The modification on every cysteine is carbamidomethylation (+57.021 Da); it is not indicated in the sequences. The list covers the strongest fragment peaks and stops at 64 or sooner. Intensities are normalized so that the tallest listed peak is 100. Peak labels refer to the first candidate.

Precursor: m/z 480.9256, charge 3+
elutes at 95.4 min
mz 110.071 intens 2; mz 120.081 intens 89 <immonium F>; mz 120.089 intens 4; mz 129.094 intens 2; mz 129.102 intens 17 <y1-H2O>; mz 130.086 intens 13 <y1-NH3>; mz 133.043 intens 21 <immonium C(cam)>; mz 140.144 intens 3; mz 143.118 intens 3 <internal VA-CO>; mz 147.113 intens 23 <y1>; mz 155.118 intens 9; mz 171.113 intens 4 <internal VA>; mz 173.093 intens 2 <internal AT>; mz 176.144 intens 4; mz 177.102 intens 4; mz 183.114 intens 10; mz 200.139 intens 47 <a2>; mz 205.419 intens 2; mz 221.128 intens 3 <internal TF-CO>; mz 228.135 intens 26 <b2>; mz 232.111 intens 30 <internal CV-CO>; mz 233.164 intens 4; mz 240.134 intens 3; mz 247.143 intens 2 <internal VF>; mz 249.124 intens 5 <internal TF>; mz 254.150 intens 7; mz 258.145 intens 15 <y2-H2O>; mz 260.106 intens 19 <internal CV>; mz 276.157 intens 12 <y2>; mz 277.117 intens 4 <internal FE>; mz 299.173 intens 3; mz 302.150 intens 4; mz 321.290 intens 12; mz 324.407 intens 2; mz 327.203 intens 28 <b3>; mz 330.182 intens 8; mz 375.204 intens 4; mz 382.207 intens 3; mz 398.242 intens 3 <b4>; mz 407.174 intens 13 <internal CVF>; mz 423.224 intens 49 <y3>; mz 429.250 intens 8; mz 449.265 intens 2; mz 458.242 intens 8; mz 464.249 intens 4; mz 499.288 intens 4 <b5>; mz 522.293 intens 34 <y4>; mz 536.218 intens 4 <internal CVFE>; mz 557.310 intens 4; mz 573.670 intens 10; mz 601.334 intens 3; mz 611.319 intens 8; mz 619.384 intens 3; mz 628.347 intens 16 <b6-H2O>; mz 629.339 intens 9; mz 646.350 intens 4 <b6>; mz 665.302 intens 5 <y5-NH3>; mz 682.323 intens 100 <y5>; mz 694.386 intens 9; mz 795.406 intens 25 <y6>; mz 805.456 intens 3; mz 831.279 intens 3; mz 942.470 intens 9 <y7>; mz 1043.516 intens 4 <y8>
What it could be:
  NLVATFICVFEK (confidence 0.99)
Mods: only the fixed ones; Monoisotopic mass: 1439.7483 Da; Cleavages seen: 10 of 11; Protein match: Pre-mRNA cleavage complex 2 protein Pcf11 (PCF11, O94913); Location: 95-106; Organism: Homo sapiens; Order taken from the database: N1-L2

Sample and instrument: Derived from Homo sapiens. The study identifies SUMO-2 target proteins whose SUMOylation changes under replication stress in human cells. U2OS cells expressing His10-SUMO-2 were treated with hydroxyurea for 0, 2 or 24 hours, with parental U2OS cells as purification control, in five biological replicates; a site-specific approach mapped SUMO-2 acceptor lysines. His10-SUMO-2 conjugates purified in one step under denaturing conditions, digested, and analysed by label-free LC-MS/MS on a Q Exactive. Sample conditions: strain: U2OS; treatment: untreated; time: 0 h; extract: His10-SUMO-2 conjugate purification (denaturing). Cleavage enzyme: trypsin. Fragmentation was done with HCD.